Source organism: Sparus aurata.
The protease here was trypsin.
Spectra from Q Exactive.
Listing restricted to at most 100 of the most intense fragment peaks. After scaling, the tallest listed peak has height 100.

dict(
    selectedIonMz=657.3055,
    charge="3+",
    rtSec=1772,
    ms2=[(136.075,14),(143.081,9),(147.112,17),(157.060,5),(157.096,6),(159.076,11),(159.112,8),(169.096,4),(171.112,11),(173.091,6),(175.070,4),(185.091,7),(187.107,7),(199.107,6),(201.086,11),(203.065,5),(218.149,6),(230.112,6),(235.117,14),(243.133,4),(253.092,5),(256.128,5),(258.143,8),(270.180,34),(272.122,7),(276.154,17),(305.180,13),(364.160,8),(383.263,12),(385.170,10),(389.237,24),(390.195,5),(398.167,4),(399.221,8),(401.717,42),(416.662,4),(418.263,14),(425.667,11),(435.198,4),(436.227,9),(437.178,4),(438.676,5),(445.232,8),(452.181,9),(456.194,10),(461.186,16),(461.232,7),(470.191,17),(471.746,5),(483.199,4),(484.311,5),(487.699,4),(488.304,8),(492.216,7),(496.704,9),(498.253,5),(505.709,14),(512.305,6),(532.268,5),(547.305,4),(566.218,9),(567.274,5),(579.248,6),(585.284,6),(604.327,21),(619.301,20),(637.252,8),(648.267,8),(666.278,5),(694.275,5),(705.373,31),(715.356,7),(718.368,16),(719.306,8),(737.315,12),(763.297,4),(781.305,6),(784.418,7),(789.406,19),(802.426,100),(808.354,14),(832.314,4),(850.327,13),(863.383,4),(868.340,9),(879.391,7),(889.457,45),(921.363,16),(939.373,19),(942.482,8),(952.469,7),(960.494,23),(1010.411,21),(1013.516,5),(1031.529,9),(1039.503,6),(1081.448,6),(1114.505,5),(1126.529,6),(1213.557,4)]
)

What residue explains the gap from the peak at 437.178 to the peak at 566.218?
The observed gap, 129.040, agrees with the residue mass of glutamate (E), 129.043.

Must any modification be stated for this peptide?
Nope.

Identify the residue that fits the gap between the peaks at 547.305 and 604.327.
Gap of 57.022 observed, consistent with residue mass 57.021 for glycine (G).

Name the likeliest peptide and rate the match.
SDPHEAGSSAAASPTGELSAK [99%]

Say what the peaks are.
147.11 is y1; 218.15 is y2; 305.18 is y3; 418.26 is y4; 547.31 is y5; 604.33 is y6; 705.37 is y7; 802.43 is y8; 401.72 is y8^2; 889.46 is y9; 445.23 is y9^2; 960.49 is y10; 1031.53 is y11; 203.07 is b2; 437.18 is b4; 566.22 is b5; 637.25 is b6; 694.28 is b7; 781.31 is b8; 868.34 is b9; 939.37 is b10; 470.19 is b10^2; 1010.41 is b11; 505.71 is b11^2; 1081.45 is b12; 784.42 is y8-H2O; 436.23 is y9-H2O^2; 942.48 is y10-H2O; 471.75 is y10-H2O^2; 1013.52 is y11-H2O; 763.30 is b8-H2O; 850.33 is b9-H2O; 425.67 is b9-H2O^2; 921.36 is b10-H2O; 461.19 is b10-H2O^2; 496.70 is b11-H2O^2; 175.07 is a2; 272.12 is a3; 666.28 is a7; 143.08 is int AA; 157.10 is int SP-CO; 159.08 is int SA; 171.11 is int PT-CO; 173.09 is int EA-CO; 185.09 is int SP; 199.11 is int PT; 201.09 is int EA; 230.11 is int SAA; 235.12 is int PH; 243.13 is int EL; 256.13 is int ASP; 364.16 is int PHE; 385.17 is int PTGE; 435.20 is int PHEA; 492.22 is int PHEAG; 498.25 is int PTGEL; 579.25 is int PHEAGS; 585.28 is int PTGELS